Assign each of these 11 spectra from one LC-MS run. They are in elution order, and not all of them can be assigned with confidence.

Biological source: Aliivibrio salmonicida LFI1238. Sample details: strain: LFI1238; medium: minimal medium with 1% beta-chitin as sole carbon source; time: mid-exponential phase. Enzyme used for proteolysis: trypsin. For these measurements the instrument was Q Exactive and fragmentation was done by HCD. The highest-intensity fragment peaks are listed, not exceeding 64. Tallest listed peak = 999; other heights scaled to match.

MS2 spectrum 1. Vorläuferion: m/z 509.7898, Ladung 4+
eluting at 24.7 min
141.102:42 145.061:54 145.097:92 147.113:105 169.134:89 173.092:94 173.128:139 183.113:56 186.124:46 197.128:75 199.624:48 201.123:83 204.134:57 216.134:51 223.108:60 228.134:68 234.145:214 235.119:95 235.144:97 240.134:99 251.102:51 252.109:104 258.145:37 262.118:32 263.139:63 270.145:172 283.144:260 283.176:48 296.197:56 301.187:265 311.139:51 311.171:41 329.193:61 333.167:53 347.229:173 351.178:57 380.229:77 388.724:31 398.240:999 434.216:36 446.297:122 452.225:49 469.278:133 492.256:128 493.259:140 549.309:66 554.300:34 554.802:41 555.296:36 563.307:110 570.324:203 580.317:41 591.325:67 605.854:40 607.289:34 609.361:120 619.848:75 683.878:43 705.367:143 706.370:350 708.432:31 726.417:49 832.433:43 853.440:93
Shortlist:
1. HNVTKPVVSYIAGVTAPPGK via the M+1 peak (confidence 0.99)
Elemental formula: C93H151N25O26; Monoisotopic mass: 2034.1262 Da; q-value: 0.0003; Protein match: Succinate--CoA ligase [ADP-forming] subunit alpha (sucD, B6EHV7); Precursor neutral mass: 2035.130 Da (M+1 peak)
Peaks accounted for:
ion	m/z
int(TA-CO)	145.097
y1	147.113
int(PV-CO)	169.134
int(TA)	173.092
int(VT-CO)	173.128
int(VT-H2O)	183.113
y2-H2O	186.124
int(PV)	197.128
y4²⁺	199.624
int(VT)	201.123
y2	204.134
int(SY-CO)	223.108
int(AGV)	228.134
y5²⁺	235.144
int(GVT-H2O)	240.134
int(SY)	251.102
b2	252.109
int(GVT)	258.145
int(TAP)	270.145
y3-H2O	283.176
int(PVV)	296.197
y3	301.187
b3-H2O	333.167
b3	351.178
y4-H2O	380.229
b7²⁺	388.724
y4	398.240
b4-H2O	434.216
b4	452.225
y5	469.278
b10-H2O²⁺	554.300
b10-H2O²⁺+i	554.802
b10²⁺	563.307
y6	570.324
b5	580.317
b11²⁺	619.848
b13²⁺	683.878
y8	726.417

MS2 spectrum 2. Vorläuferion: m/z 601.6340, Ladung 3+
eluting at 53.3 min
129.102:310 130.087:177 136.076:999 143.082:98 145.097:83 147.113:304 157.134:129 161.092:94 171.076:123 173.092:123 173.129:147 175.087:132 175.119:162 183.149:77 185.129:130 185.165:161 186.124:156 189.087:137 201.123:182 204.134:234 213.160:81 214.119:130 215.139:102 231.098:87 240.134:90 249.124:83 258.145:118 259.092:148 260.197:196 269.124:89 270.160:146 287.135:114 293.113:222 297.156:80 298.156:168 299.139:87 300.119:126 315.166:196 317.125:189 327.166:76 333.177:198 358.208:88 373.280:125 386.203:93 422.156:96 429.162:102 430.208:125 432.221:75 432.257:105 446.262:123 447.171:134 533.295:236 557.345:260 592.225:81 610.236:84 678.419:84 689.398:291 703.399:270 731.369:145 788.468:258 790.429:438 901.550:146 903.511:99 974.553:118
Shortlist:
1. STEEYYELVNW[+15.9949]LLK (confidence 0.75)
Precursor neutral mass: 1801.880 Da
Peaks accounted for:
ion	m/z
y1-H2O	129.102
y1-NH3	130.087
immonium Y	136.076
y1	147.113
a2	161.092
b2-H2O	171.076
b2	189.087
y2	260.197
b3-H2O	300.119
y3	373.280
int(EEY)	422.156
b4-H2O	429.162
int(NW[+15.9949]L)	430.208
b4	447.171
y4-H2O	557.345
b5-H2O	592.225
b5	610.236
y5	689.398
y6	788.468
y7	901.550

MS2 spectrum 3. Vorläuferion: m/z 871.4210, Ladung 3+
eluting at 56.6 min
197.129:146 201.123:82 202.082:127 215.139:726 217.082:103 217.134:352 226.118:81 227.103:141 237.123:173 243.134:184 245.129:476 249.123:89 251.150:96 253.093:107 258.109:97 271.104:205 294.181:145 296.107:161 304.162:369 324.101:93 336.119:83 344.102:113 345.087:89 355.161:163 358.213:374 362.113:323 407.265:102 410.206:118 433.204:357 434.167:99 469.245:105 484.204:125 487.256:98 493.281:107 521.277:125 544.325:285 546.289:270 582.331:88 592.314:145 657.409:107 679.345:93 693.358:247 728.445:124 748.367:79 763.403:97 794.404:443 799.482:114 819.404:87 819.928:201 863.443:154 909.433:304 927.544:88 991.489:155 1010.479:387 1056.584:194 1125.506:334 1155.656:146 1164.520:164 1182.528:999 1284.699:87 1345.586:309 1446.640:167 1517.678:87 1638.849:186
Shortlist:
1. NSC[+57.0215]YFTLSPEQEVEQAAIHLFK via the M+1 peak (confidence 0.99)
Elemental formula: C117H175N29O37S; Monoisotopic mass: 2610.2424 Da; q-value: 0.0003; Protein match: Penicillin-binding protein activator LpoA (lpoA, B6ELI5); Precursor neutral mass: 2611.241 Da (M+1 peak)
Peaks accounted for:
ion	m/z
b2	202.082
y2	294.181
b3-H2O	344.102
b3-NH3	345.087
int(PEQ)	355.161
b3	362.113
y3	407.265
int(PEQE)	484.204
y4	544.325
y5	657.409
y6	728.445
y7	799.482
y14²⁺	819.928
y15²⁺	863.443
y8	927.544
y9	1056.584
y10	1155.656
y11	1284.699
y14	1638.849

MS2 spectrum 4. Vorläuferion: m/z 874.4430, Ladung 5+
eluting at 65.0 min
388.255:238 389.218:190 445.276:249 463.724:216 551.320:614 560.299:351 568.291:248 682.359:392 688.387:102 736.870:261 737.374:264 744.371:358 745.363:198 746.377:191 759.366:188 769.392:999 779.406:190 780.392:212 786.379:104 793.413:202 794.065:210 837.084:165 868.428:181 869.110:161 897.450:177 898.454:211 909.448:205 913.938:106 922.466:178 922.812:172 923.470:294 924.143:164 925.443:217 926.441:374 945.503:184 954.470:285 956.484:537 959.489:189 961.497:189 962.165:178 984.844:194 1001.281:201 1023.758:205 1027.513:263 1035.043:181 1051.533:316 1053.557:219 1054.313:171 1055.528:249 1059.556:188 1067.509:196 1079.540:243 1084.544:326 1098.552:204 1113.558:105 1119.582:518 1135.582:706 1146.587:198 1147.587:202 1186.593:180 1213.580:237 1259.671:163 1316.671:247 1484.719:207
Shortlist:
1. FIQGTVESRDDWLEALKDIDTVVHLAAETGTGQSMYQIK via the M+3 peak (confidence 0.90)
Elemental formula: C192H302N50O64S; Monoisotopic mass: 4364.1635 Da; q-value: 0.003; Protein match: NAD dependent epimerase/dehydratase (VSAL_I3029, B6EHD6); Precursor neutral mass: 4367.179 Da (M+3 peak)
Peaks accounted for:
ion	m/z
y3	388.255
b3	389.218
y4	551.320
y5	682.359
y6	769.392
y7	897.450
y7+i	898.454
b24³⁺	923.470
y8	954.470
b26³⁺	984.844
b28³⁺	1051.533
y9	1055.528
y11	1213.580
y14	1484.719

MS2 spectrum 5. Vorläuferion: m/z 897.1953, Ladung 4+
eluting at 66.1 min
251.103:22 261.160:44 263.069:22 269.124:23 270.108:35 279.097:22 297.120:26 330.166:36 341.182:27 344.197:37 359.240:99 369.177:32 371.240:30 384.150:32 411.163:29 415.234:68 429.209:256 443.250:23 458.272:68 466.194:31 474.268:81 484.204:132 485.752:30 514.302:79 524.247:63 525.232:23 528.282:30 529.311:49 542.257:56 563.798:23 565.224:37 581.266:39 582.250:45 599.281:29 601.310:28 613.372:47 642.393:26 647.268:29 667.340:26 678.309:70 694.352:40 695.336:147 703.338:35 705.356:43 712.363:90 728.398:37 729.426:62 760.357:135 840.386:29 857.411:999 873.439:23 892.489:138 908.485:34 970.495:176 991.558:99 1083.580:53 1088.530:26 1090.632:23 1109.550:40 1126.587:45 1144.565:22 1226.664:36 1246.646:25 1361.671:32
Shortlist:
1. EANNLGIPVFAVVDTNSNPDGVDYIIPGNDDAIR via the M+1 peak (confidence 0.85)
Elemental formula: C156H242N42O55; Monoisotopic mass: 3583.7431 Da; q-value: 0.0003; Protein match: Small ribosomal subunit protein uS2 (rpsB, B6EK57); Precursor neutral mass: 3584.752 Da (M+1 peak)
Peaks accounted for:
ion	m/z
int(DY-CO)	251.103
int(PGN)	269.124
int(PDG)	270.108
int(DY)	279.097
b3-H2O	297.120
int(PVF)	344.197
y3	359.240
int(PDGV)	369.177
int(NPDG)	384.150
b4-H2O	411.163
int(PVFA)	415.234
y8²⁺	429.209
y4	474.268
int(PDGVD)	484.204
y9²⁺	485.752
int(PVFAV)	514.302
b5-H2O	524.247
b5-NH3	525.232
b5	542.257
b6-H2O	581.266
b6-NH3	582.250
b6	599.281
int(PVFAVV)	613.372
int(PDGVDY)	647.268
b7-H2O	694.352
b7-NH3	695.336
y6	703.338
b7	712.363
y7	760.357
y8-NH3	840.386
y8	857.411
b9	908.485
y9	970.495
y10	1083.580
b11	1126.587
y11	1246.646
y12	1361.671

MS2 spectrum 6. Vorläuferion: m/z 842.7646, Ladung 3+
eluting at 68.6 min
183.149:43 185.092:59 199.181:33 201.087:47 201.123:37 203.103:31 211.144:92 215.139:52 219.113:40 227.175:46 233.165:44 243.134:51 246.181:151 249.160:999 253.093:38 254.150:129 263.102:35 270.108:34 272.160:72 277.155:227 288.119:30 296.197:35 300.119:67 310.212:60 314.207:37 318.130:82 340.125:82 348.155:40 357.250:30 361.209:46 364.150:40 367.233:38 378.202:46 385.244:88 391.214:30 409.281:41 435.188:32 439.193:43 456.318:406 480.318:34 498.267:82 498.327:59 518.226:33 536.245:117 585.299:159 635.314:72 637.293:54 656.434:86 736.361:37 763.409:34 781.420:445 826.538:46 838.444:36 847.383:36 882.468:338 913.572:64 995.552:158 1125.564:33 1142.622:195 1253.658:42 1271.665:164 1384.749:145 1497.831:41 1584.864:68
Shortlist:
1. YITTDFAESLLEFITPVSHDVK via the M+1 peak (confidence 0.99)
Elemental formula: C117H177N25O37; Monoisotopic mass: 2524.2737 Da; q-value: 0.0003; Protein match: Glutamate--cysteine ligase (gshA, B6EGB3); Precursor neutral mass: 2525.272 Da (M+1 peak)
Peaks accounted for:
ion	m/z
int(TT-H2O)	185.092
int(LL-CO)	199.181
int(AE)	201.087
int(SL)	201.123
int(TT)	203.103
int(IT)	215.139
int(FA)	219.113
int(LL)	227.175
int(LE)	243.134
y2	246.181
a2	249.160
int(HD)	253.093
int(DF)	263.102
int(AES-H2O)	270.108
b2	277.155
int(AES)	288.119
int(SLL-H2O)	296.197
int(TTD-H2O)	300.119
int(SLL)	314.207
int(TTD)	318.130
int(SHD)	340.125
int(FAE)	348.155
y3	361.209
int(TDF)	364.150
b3	378.202
y7²⁺	391.214
int(TDFA)	435.188
int(VSHD)	439.193
y4	498.267
int(PVSHD)	536.245
y5	585.299
int(PVSHDV)	635.314
y7-H2O	763.409
y7	781.420
y8	882.468
y9	995.552
y10	1142.622
y11-H2O	1253.658
y11	1271.665
y12	1384.749
y13	1497.831
y14	1584.864

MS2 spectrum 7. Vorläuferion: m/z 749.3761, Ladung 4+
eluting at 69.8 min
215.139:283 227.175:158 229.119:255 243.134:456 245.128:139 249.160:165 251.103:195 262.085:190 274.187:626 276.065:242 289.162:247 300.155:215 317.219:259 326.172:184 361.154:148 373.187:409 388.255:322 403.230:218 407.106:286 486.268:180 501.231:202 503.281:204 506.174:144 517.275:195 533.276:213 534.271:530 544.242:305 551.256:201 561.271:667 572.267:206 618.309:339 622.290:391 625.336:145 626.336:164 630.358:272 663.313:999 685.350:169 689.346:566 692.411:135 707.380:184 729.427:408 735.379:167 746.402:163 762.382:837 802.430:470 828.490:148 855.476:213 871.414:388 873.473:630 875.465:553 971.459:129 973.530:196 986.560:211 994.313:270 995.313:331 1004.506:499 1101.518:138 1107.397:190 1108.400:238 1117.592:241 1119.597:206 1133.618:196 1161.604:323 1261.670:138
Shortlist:
1. SLM[+15.9949]NVPFQLAN[+0.9840]SDLDAQFLALADDAGLK (confidence 0.55)
2. SLM[+15.9949]NVPFQ[+0.9840]LANSDLDAQFLALADDAGLK (confidence 0.10)
3. SLM[+15.9949]NVPFQLANSDLDAQFLALADDAGLK via the M+1 peak (confidence 0.10)
4. SLM[+15.9949]NVPFQLANSDLDAQ[+0.9840]FLALADDAGLK (confidence 0.10)
The 1 Da shift has two readings: isotope or deamidation.
Protein match: Phosphoserine aminotransferase (serC, B6EHR4); Precursor neutral mass: 2993.475 Da
Peaks accounted for, assuming the first:
ion	m/z
int(LAN[+0.9840])	300.155
y3	317.219
int(M[+15.9949]NV)	361.154
int(PFQ)	373.187
y4	388.255
int(PFQL)	486.268
y5	503.281
a5	533.276
b5-NH3	544.242
b5	561.271
y6	618.309
y7	689.346
y8	802.430
y9	873.473
y10	986.560
y11	1133.618
y12	1261.670

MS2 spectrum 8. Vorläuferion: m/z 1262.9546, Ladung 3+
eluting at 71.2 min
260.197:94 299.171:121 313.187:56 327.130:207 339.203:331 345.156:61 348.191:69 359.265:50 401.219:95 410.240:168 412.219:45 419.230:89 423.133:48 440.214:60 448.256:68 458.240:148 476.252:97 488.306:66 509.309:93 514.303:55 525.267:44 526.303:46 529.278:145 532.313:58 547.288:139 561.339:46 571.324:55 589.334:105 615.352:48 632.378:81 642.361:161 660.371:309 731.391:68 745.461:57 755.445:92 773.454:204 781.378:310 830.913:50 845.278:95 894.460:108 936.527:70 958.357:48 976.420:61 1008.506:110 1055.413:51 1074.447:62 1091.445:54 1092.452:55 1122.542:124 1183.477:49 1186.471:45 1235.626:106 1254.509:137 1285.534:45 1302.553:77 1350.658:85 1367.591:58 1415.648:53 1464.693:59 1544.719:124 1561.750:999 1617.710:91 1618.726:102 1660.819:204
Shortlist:
1. AGISFLAIYDGSC[+57.0215]FDPIQAVVPNDLNNYNEEVLK via the M+1 peak (confidence 0.98)
Elemental formula: C170H257N41O55S; Monoisotopic mass: 3784.8294 Da; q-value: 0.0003; Protein match: Asparagine--tRNA ligase (asnS, B6EKD0); Precursor neutral mass: 3785.842 Da (M+1 peak)
Peaks accounted for:
ion	m/z
y2	260.197
int(QAV)	299.171
int(IQA)	313.187
int(PND)	327.130
int(PIQ)	339.203
int(ISF)	348.191
y3	359.265
int(PIQA)	410.240
int(SFLA)	419.230
int(C[+57.0215]FD)	423.133
int(PNDL)	440.214
a5	448.256
b5-H2O	458.240
b5	476.252
y4	488.306
int(PIQAV)	509.309
a6	561.339
b6-H2O	571.324
b6	589.334
a7	632.378
b7-H2O	642.361
b7	660.371
y6	731.391
a8	745.461
b8-H2O	755.445
b8	773.454
y13²⁺	781.378
y14²⁺	830.913
y7	894.460
b9	936.527
y8	1008.506
y9	1122.542
y10	1235.626
y11	1350.658
y12	1464.693
y13-NH3	1544.719
y13	1561.750
b15	1617.710
b15+i	1618.726
y14	1660.819

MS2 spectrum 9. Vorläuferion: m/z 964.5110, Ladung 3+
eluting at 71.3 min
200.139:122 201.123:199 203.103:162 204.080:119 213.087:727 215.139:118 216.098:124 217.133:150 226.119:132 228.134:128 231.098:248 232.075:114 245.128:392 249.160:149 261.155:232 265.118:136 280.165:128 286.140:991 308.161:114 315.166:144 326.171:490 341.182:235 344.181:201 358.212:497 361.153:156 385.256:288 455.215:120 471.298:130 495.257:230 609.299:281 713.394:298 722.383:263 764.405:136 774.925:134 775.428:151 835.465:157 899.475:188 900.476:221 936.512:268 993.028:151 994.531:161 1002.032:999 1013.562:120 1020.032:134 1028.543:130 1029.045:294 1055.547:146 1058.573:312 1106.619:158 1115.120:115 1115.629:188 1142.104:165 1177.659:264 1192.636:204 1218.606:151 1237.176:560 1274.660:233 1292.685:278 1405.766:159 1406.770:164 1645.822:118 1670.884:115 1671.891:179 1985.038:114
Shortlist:
1. ETLYTNISNLAHQIDAGLTLLNSFNK via the M+1 peak (confidence 0.90)
Elemental formula: C128H204N34O42; Monoisotopic mass: 2889.4872 Da; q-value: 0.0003; Protein match: Methyl-accepting chemotaxis protein (VSAL_I1294, B6EK29); Precursor neutral mass: 2890.511 Da (M+1 peak)
Peaks accounted for:
ion	m/z
a2	203.103
b2-H2O	213.087
b2	231.098
y2	261.155
int(NIS)	315.166
b3-H2O	326.171
b3	344.181
y4	495.257
y5	609.299
y6	722.383
y7	835.465
y8	936.512
y19-NH3²⁺	1020.032
y19²⁺	1028.543
y19²⁺+i	1029.045
y10	1106.619
y21²⁺	1142.104
y11	1177.659
y22²⁺	1192.636
y12	1292.685
y13	1405.766
y13+i	1406.770
y15	1670.884
y15+i	1671.891

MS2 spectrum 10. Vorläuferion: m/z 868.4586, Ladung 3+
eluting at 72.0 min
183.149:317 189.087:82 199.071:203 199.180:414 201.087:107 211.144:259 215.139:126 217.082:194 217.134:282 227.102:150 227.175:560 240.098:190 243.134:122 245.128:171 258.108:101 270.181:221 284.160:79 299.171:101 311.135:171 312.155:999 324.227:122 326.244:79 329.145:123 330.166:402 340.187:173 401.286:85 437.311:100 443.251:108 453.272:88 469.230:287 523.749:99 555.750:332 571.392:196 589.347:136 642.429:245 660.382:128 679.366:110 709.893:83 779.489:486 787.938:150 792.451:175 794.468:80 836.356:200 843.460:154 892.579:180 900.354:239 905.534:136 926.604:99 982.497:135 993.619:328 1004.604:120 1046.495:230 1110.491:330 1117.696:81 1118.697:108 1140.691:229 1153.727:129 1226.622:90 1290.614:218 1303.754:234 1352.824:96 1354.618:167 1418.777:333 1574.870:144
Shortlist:
1. DTLIEQAEQGVDYFTIHAGLLLR via the M+1 peak (confidence 0.98)
Elemental formula: C117H184N30O37; Monoisotopic mass: 2601.3439 Da; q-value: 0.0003; Protein match: Phosphomethylpyrimidine synthase (thiC, B6EGV1); Precursor neutral mass: 2602.354 Da (M+1 peak)
Peaks accounted for:
ion	m/z
a2	189.087
b2-H2O	199.071
b2	217.082
int(EQA-H2O)	311.135
b3-H2O	312.155
int(EQA)	329.145
b3	330.166
y3	401.286
b4	443.251
y5	571.392
y6	642.429
y12²⁺	709.893
y7	779.489
y14²⁺	787.938
y15-NH3²⁺	843.460
y8	892.579
y9	993.619
y10	1140.691
y11	1303.754
y12	1418.777
y14	1574.870

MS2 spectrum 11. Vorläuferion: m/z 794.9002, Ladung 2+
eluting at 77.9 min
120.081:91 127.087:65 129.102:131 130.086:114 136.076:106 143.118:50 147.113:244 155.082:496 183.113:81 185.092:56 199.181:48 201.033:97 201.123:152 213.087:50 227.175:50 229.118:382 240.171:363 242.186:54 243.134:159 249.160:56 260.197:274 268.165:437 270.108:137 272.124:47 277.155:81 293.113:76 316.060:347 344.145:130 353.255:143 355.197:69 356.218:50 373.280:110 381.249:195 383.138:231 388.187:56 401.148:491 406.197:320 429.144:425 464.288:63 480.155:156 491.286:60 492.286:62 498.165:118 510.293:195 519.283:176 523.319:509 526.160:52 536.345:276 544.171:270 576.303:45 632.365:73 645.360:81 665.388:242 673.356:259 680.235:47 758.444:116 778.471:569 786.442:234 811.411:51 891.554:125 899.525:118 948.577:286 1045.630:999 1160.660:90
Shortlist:
1. C[+39.9949]GDLDPGIIEYLLK (confidence 0.75)
Precursor neutral mass: 1587.786 Da
Peaks accounted for:
ion	m/z
int(PG-CO)	127.087
y1-H2O	129.102
y1-NH3	130.086
immonium Y	136.076
y1	147.113
int(PG)	155.082
int(DP-CO)	185.092
int(II-CO)	199.181
b2	201.033
int(DL-CO)	201.123
int(DP)	213.087
int(II)	227.175
int(DL)	229.118
y2-H2O	242.186
int(IE)	243.134
int(YL-CO)	249.160
y2	260.197
int(PGI)	268.165
int(DPG)	270.108
int(YL)	277.155
int(EY)	293.113
b3	316.060
int(DLD)	344.145
int(IIE)	356.218
y3	373.280
int(PGII)	381.249
int(IEY-H2O)	388.187
a4	401.148
int(IEY)	406.197
b4	429.144
int(PGIIE)	510.293
int(IIEY)	519.283
y9²⁺	523.319
b5-H2O	526.160
y4	536.345
b5	544.171
y5	665.388
int(PGIIEY)	673.356
b7-H2O	680.235
y6	778.471
y7	891.554
y8	948.577
y9	1045.630
y10	1160.660